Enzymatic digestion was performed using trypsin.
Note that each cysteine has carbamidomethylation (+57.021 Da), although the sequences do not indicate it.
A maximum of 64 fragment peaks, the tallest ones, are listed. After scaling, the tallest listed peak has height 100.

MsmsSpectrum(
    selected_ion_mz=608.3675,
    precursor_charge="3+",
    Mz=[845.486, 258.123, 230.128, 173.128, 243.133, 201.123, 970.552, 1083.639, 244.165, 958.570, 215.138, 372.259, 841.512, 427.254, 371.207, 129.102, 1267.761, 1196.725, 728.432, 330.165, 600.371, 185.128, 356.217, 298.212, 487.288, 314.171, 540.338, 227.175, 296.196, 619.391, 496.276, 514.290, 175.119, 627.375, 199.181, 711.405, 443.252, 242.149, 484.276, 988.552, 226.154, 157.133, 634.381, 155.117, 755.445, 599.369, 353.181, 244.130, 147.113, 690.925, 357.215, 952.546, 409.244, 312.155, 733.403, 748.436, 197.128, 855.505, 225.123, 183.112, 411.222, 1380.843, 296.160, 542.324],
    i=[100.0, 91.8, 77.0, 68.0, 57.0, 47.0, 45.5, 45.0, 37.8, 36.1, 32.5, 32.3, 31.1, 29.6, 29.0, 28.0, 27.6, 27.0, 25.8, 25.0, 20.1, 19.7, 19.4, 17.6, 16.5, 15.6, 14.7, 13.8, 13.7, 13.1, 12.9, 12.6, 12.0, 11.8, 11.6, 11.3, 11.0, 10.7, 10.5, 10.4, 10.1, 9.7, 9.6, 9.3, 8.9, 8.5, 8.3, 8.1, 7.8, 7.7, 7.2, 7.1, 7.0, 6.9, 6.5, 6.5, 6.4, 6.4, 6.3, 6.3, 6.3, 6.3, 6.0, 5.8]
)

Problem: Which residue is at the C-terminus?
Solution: Residue: lysine (K).

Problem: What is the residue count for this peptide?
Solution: 16 residues in total.

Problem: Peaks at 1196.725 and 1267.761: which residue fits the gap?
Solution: The difference is 71.036, which corresponds to alanine (A), residue mass 71.037.

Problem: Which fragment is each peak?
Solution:
| m/z | ion |
|---|---|
| 129.102 | y1-H2O |
| 147.113 | y1 |
| 173.128 | a2 |
| 183.112 | b2-H2O |
| 201.123 | b2 |
| 226.154 | y2-H2O |
| 244.165 | y2 |
| 296.160 | internal-EIA-H2O |
| 296.196 | b3-H2O |
| 298.212 | internal-IAL |
| 312.155 | internal-SLE-H2O |
| 314.171 | internal-EIA |
| 330.165 | internal-SLE |
| 356.217 | internal-LEI |
| 357.215 | internal-IDK |
| 372.259 | y3 |
| 427.254 | internal-LEIA |
| 443.252 | b4 |
| 484.276 | internal-LELQ |
| 487.288 | y4 |
| 542.324 | y9++ |
| 600.371 | y5 |
| 627.375 | b6 |
| 634.381 | y11++ |
| 690.925 | y12++ |
| 711.405 | y6-NH3 |
| 728.432 | y6 |
| 755.445 | y13++ |
| 841.512 | y7 |
| 855.505 | y15++ |
| 952.546 | y8-H2O |
| 970.552 | y8 |
| 1083.639 | y9 |
| 1196.725 | y10 |
| 1267.761 | y11 |
| 1380.843 | y12 |

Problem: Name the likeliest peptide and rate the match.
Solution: LSLEIALLELQIDKPK
Match probability: 0.99
Close rivals: none